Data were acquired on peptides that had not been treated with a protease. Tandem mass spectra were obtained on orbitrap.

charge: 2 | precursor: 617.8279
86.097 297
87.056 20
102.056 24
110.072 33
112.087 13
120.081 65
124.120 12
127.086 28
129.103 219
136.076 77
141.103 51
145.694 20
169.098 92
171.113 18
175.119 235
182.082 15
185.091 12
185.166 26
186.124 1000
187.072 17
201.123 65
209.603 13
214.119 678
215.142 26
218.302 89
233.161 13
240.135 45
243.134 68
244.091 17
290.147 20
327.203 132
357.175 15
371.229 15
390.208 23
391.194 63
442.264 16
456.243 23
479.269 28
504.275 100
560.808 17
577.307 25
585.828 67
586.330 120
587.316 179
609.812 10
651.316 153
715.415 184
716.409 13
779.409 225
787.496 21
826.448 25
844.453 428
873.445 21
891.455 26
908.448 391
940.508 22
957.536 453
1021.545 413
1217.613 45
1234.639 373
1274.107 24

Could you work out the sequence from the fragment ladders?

Taking the precursor at m/z 617.8279 with its charge of 2+, we get a neutral mass of 1233.641 Da.

Beginning at water plus a proton (19.018), read the y ions from the C-terminus:
y1 175.119: +156.101 = R
y2 290.147: +115.028 = D
y3 391.194: +101.047 = T
y4 504.275: +113.081 = L/I
y5 651.316: +147.041 = M(+15.99)
y6 779.409: +128.093 = K
y7 908.448: +129.039 = E
y8 1021.545: +113.097 = L/I
Going from the last y ion to the whole peptide (MH+): 213.10 = tentatively G + R, or N + V, order unknown

b series (read from the N-terminus; start 1.007, a proton):
b2 214.119: +213.112 = tentatively G + R, or N + V, order unknown
b3 327.203: +113.084 = L/I
b4 456.243: +129.040 = E
b? 844.453: +388.210 = a stretch that the mass alone does not identify
Interval from the last b ion to the full peptide (MH+ less H2O): 372.18 = a stretch that the mass alone does not identify

Partial sequence: <213.112>LEKM[Oxidation]LTDR. I and L are not distinguished.

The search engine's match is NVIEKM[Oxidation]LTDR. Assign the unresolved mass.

NV accounts for the 213.112 gap (calc. 213.111).
The peptide's calculated mass is 1233.639 Da.

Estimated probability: 0.99
Fragment annotation: {"86.097": "immonium L/I", "87.056": "a(1)", "102.056": "immonium E", "112.087": "immonium R-NH3", "175.119": "y(1)", "186.124": "a(2)", "214.119": "b(2)", "243.134": "int(IE)", "290.147": "y(2)", "327.203": "b(3)", "371.229": "int(IEK)", "390.208": "y(6)++", "391.194": "y(3)", "456.243": "b(4)", "504.275": "y(4)", "560.808": "y(9)++", "585.828": "prec-CH4SO++", "587.316": "y(5)-CH4SO", "651.316": "y(5)", "715.415": "y(6)-CH4SO", "779.409": "y(6)", "826.448": "b(7)-H2O", "844.453": "b(7)", "908.448": "y(7)", "957.536": "y(8)-CH4SO", "1021.545": "y(8)", "1234.639": "prec"}